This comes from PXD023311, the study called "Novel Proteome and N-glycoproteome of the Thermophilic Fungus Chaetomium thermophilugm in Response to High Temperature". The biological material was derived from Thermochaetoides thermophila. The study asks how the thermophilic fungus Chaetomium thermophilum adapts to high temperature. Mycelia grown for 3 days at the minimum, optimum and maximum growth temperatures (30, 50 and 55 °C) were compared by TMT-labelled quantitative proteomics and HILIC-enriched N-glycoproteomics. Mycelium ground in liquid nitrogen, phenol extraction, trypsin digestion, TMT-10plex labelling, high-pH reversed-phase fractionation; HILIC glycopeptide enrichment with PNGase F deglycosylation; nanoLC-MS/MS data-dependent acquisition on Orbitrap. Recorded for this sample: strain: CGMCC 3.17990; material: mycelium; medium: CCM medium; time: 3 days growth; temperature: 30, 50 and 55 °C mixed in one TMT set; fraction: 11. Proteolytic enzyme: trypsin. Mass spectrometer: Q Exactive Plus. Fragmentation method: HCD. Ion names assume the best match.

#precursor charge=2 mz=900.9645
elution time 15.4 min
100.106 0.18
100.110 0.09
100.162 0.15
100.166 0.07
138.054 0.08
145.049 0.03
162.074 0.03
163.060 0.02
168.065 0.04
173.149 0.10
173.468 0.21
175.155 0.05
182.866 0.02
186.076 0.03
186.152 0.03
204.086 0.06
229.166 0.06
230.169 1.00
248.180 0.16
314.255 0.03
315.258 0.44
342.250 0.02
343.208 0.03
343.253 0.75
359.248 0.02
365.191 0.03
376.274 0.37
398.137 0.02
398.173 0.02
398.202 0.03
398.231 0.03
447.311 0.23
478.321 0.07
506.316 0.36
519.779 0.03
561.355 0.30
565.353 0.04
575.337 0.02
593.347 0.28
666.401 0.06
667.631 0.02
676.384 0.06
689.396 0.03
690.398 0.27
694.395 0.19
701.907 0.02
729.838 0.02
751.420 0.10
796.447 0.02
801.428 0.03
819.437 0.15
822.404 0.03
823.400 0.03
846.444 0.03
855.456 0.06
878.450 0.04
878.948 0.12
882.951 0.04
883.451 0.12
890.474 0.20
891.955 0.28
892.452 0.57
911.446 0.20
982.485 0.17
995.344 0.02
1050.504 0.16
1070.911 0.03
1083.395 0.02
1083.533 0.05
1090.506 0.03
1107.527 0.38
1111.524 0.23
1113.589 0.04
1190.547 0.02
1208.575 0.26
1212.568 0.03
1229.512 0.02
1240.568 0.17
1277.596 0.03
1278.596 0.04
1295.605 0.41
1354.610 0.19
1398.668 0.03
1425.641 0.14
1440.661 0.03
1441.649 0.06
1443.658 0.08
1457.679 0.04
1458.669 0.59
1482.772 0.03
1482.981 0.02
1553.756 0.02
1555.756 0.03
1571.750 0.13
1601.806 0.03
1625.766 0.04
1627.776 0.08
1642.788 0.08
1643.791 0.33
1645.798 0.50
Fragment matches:
| m/z | ion |
|---|---|
| 376.274 | y1 +K[+229.1629] |
| 447.311 | y2 +A |
| 561.355 | y3 +N |
| 690.398 | y4 +E |
| 819.437 | y5 +E |
| 890.474 | y6 +A |
| 1050.504 | y7 +C[+57.0215] |
| 1107.527 | y8 +G |
| 1208.575 | y9 +T |
| 1295.605 | y10 +S |
| 1458.669 | y11 +Y |
| 729.838 | y11^2 |
| 343.253 | b1 +[+229.1629]-I |
| 506.316 | b2 +Y |
| 593.347 | b3 +S |
| 694.395 | b4 +T |
| 751.420 | b5 +G |
| 911.446 | b6 +C[+57.0215] |
| 982.485 | b7 +A |
| 1111.524 | b8 +E |
| 1240.568 | b9 +E |
| 1354.610 | b10 +N |
| 1425.641 | b11 +A |
| 359.248 | y1-NH3 |
| 801.428 | y5-H2O |
| 1090.506 | y8-NH3 |
| 1277.596 | y10-H2O |
| 1440.661 | y11-H2O |
| 1441.649 | y11-NH3 |
| 575.337 | b3-H2O |
| 676.384 | b4-H2O |
| 315.258 | a1 |
| 478.321 | a2 |
| 565.353 | a3 |
| 666.401 | a4 |
| 883.451 | a6 |
| 1083.533 | a8 |
| 1212.568 | a9 |
| 891.955 | prec-H2O^2 |
| 892.452 | prec-NH3^2 |
| 230.169 | cleaved tag |
Sequences that fit:
* [+229.1629]-IYSTGC[+57.0215]AEENAK[+229.1629] (secure)
Chemical formula: C71[13C]8H127N17[15N]2O26S; Mass error: +0.8 ppm; Matched intensity: 71%; Cleavages seen: 11 of 11; Taxon: Chaetomium thermophilum; Order not shown by the fragments: none